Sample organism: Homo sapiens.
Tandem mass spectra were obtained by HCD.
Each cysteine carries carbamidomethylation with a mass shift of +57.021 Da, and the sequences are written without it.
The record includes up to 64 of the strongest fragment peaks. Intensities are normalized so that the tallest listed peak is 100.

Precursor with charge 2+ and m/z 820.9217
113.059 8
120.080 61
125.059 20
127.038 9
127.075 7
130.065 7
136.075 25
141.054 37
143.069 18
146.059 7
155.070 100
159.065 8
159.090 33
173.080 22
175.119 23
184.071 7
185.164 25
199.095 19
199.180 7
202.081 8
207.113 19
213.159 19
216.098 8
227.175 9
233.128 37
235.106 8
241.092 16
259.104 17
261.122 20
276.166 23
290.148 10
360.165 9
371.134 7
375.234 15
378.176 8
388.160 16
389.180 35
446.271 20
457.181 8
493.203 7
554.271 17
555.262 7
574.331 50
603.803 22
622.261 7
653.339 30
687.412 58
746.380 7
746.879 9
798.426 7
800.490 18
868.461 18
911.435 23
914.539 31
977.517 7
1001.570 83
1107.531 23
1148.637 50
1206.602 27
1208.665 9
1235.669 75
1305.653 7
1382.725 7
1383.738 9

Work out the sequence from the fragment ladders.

A neutral mass of 1639.829 Da follows from the precursor at m/z 820.9217 with charge 2+.

y ladder as read from the C-terminus, with water plus a proton (19.018) as the base:
y1 175.119: +156.101 = R
y2 276.166: +101.047 = T
y3 375.234: +99.068 = V
y4 446.271: +71.037 = A
y5 574.331: +128.060 = Q
y6 687.412: +113.081 = L/I
y7 800.490: +113.078 = L/I
y8 914.539: +114.049 = N
y9 1001.570: +87.031 = S
y10 1148.637: +147.067 = F
y11 1235.669: +87.032 = S
Intact peptide (MH+) less the final y ion: 405.17 = a gap that this step does not resolve

b series, read from the N-terminus, starting from a proton (1.007):
b ion 259.104: +258.097 = a mass that would fit E + E
b ion 493.203: +234.099 = a gap that could be A + Y, or F + S, or H + P

Joining the ladders at b 259.104 and y 1235.669: 147.07 = F

From these steps alone: [258.097 Da]FSFSNLLQAVTR. Mass does not tell L from I, so L stands for either.

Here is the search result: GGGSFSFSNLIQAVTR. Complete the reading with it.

258.097 = GGGS (calculated 258.096)
Calculated mass 1639.832 Da; observed 1639.829 Da.

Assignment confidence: 99%
Ions assigned: imm. F at 120.080 | y1 at 175.119 | internal SN-H2O at 184.071 | internal LI-CO at 199.180 | internal SN at 202.081 | internal SF-CO at 207.113 | internal LI at 227.175 | internal SF at 235.106 | b4-H2O at 241.092 | b4 at 259.104 | y2 at 276.166 | y3 at 375.234 | b5-H2O at 388.160 | y4 at 446.271 | b6 at 493.203 | y5 at 574.331 | b7-H2O at 622.261 | y6 at 687.412 | y7 at 800.490 | y8 at 914.539 | y9 at 1001.570 | y10 at 1148.637 | y11 at 1235.669